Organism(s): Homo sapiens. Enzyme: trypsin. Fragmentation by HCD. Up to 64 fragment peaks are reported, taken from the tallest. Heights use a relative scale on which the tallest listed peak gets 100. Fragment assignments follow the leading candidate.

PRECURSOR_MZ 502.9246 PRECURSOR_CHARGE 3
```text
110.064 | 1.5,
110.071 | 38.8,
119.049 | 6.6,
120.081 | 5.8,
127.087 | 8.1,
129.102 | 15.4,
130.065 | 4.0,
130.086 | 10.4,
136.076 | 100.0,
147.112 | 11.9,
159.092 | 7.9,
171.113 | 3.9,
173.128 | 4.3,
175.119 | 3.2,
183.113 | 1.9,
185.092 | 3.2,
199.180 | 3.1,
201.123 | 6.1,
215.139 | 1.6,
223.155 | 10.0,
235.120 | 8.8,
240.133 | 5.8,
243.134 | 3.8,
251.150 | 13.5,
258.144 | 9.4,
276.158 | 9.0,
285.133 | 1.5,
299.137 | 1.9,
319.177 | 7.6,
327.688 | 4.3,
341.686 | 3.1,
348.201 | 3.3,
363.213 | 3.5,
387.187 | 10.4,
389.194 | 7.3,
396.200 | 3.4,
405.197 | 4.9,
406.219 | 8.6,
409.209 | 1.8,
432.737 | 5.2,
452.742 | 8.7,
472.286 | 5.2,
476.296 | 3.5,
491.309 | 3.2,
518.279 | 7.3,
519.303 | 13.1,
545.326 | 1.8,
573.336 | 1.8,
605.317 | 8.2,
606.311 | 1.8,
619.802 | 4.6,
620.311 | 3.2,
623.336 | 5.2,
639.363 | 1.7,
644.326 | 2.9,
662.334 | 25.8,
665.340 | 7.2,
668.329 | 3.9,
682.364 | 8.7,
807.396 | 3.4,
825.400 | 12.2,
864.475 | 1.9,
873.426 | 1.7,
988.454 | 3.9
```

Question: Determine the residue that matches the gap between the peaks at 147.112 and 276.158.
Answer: A difference of 129.046 is observed; it matches glutamate (E), residue mass 129.043.

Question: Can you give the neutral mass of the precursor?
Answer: That works out to 1505.752 Da: (m/z − 1.00728) × 3.

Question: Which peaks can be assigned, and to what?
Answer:
- y(1), 147.112
- y(2), 276.158
- y(3), 405.197
- y(4), 518.279
- y(5), 605.317
- y(6), 662.334
- y(7), 825.400
- y(8), 988.454
- y(10)^2, 619.802
- y(11)^2, 668.329
- b(3), 406.219
- b(4), 519.303
- b(5), 682.364
- b(5)^2, 341.686
- y(1)-H2O, 129.102
- y(1)-NH3, 130.086
- y(2)-H2O, 258.144
- y(3)-H2O, 387.187
- y(6)-H2O, 644.326
- y(7)-H2O, 807.396
- b(2)-H2O, 251.150
- b(3)-NH3, 389.194
- b(5)-NH3, 665.340
- a(4), 491.309
- internal SL-CO, 173.128
- internal SL-H2O, 183.113
- internal SL, 201.123
- internal LE-CO, 215.139
- internal PH, 235.120
- internal LE, 243.134
- internal PHI, 348.201
- H immonium, 110.071
- Y immonium, 136.076

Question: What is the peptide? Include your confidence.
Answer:
* (carb)-KPHIYYGSLEEK (0.99)

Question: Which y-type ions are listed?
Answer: y1, y2, y3, y4, y5, y6, y7, y8, y10 and y11.

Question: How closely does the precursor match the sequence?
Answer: The calculated m/z is 502.9244, so the error is +0.3 ppm.

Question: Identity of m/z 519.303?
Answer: m/z 519.303 is assigned as b(4), that is, the first 4 residues (KPHI), charge 1+.